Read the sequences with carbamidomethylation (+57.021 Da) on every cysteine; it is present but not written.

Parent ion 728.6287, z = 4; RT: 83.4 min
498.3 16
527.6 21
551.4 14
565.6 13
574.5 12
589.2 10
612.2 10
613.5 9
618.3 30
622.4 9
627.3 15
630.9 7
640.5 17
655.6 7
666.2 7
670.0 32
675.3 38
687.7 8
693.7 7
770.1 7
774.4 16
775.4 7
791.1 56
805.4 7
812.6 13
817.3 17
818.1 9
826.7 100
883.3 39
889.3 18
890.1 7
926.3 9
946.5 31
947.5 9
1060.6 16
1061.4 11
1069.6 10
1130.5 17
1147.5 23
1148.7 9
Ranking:
1. [Formyl]-KQEIIKVTEQLIEAISNGDFESYTK, probability 0.85
Monoisotopic mass: 2910.4862 Da; Bond coverage: 12 of 24; Order not shown by the fragments: K1-I5, K6-Q10, I12-E13, S22-K25
Fragment annotation:
* 498.3 = y(4)
* 574.5 = y(10)^2
* 589.2 = b(15)^3
* 613.5 = b(10)^2
* 618.3 = b(16)^3
* 622.4 = b(5)-H2O
* 627.3 = y(5)
* 630.9 = y(11)^2
* 640.5 = b(5)
* 666.2 = y(12)^2
* 670.0 = b(11)^2
* 675.3 = b(18)^3
* 774.4 = y(6)
* 775.4 = y(6)+i
* 791.1 = b(13)^2
* 826.7 = b(14)^2
* 883.3 = b(15)^2
* 889.3 = y(7)
* 890.1 = y(7)+i
* 946.5 = y(8)
* 947.5 = y(8)+i
* 1060.6 = y(9)
* 1061.4 = y(9)+i
* 1069.6 = b(19)^2 or a(9)
* 1130.5 = y(10)-NH3
* 1147.5 = y(10)
* 1148.7 = y(10)+i

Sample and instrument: Species listed for the study: Mus musculus and Rattus norvegicus. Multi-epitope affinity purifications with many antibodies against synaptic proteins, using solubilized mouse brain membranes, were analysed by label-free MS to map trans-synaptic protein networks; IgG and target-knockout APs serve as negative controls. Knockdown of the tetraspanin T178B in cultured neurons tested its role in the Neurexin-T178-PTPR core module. Conditions of this sample: material: brain membrane fraction; treatment: affinity purification with anti-RTN4R; method: Orbitrap Elite, CID top10. Digested with trypsin. Fragment masses are of low resolution, good to about 0.5 m/z.